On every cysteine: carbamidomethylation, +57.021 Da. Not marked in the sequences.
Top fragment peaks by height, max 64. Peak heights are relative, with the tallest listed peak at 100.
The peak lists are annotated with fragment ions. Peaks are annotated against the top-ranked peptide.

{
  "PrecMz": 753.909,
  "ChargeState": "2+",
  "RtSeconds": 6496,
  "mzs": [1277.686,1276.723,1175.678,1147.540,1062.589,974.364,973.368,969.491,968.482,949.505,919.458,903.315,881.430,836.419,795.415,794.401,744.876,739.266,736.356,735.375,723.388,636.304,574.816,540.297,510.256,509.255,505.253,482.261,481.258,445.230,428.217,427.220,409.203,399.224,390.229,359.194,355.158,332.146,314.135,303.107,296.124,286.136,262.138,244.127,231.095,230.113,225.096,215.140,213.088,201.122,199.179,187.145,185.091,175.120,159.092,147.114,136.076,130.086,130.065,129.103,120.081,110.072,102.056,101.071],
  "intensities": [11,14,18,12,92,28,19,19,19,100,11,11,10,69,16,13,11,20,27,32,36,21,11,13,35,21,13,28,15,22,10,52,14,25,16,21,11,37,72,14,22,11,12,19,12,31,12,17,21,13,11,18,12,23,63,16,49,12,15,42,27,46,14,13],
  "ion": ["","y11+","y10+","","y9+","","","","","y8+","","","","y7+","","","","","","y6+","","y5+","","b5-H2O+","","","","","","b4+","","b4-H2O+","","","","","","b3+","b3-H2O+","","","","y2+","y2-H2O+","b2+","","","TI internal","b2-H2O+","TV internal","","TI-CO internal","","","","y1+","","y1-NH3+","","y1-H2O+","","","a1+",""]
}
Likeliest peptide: ETTIIITVMDKDK
Confidence: 0.99
Modified residues: none
Monoisotopic mass: 1505.8011 Da
Explained intensity: 47%
Cleavages seen: 9 of 12
Measured neutral mass: 1505.803 Da
Order not shown by the fragments: E1-T2, M9-K11

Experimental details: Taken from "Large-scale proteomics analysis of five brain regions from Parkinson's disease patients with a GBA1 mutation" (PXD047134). The specimen is from Homo sapiens. Experimental condition: material: brain tissue; clinical group: idiopathic Parkinson's disease. Digestion enzyme: trypsin. The mass spectrometer used was Q Exactive HF, with HCD as the fragmentation method.